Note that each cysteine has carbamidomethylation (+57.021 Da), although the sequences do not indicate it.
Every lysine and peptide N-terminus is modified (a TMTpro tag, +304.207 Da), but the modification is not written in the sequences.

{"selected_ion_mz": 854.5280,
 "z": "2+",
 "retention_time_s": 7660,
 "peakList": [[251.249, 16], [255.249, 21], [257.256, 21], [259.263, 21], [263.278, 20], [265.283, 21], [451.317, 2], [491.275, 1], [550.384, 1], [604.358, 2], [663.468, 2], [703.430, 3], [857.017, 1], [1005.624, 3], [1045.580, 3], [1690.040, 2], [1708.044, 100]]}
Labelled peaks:
- y(1), 451.317
- b(2), 491.275
- y(2), 550.384
- b(3), 604.358
- y(3), 663.468
- b(4), 703.430
- y(7), 1005.624
- b(8), 1045.580
- precursor, 1708.044
Assignment: GELVGGLDIVK 90%
Molecular formula: C65[13C]14H136N14[15N]4O22
Precursor mass error: -0.8 ppm
Explained intensity: 49%
Bonds covered: 6 of 10
Neutral mass: 1707.041 Da
Order taken from the database: G1-E2, G5-D8

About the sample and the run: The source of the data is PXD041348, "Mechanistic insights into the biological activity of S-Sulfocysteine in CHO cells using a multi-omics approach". Sampled organism(s): Cricetulus griseus. Conditions of this sample: run type: fraction series; strain: CHO-K1 GS; material: cells; extract: tryptic peptides, high pH reversed-phase fraction; fraction: fraction 3. The proteins had been digested by trypsin. Instrument for these spectra: timsTOF Pro.